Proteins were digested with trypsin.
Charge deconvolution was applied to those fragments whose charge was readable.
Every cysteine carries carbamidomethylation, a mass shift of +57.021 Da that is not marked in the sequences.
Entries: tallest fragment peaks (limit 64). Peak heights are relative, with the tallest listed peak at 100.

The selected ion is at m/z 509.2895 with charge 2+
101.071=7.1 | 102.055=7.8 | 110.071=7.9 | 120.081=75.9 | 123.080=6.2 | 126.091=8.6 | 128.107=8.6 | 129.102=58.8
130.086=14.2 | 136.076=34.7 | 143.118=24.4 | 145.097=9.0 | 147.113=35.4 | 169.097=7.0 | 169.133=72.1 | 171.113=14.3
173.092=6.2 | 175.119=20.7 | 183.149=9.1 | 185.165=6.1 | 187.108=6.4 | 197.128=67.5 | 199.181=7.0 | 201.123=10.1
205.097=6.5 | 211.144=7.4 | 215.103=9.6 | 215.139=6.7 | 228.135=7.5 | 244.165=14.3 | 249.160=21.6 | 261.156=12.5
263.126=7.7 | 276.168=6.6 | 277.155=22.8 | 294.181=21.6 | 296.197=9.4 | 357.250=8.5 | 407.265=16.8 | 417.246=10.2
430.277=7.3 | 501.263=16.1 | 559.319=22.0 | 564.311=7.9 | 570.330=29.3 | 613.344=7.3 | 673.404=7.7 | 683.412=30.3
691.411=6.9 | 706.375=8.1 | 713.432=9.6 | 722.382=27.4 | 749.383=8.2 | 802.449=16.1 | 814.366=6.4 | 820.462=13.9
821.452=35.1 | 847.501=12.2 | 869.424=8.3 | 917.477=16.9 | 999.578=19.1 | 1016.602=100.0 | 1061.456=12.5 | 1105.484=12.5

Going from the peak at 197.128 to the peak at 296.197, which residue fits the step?
The two peaks differ by 99.069; this matches valine (V), residue mass 99.068.

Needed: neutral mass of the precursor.
1016.564 Da, found by subtracting 1.00728 from the m/z and multiplying the difference by 2.

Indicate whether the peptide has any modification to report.
Yes, the peptide bears an acetaldehyde adduct on the N-terminus.

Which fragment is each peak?
  126.091 b1
  129.102 y1-H2O
  130.086 y1-NH3
  136.076 immonium Y
  147.113 y1
  169.133 a2
  197.128 b2
  261.156 y2
  296.197 b3
  559.319 y5
  722.382 y6
  821.452 y7

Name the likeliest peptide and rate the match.
  (+26.02)-VAVYNLANK	strong, 85%
  none of these	very weak, 15%

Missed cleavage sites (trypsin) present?
No missed cleavages.

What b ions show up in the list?
b1, b2 and b3.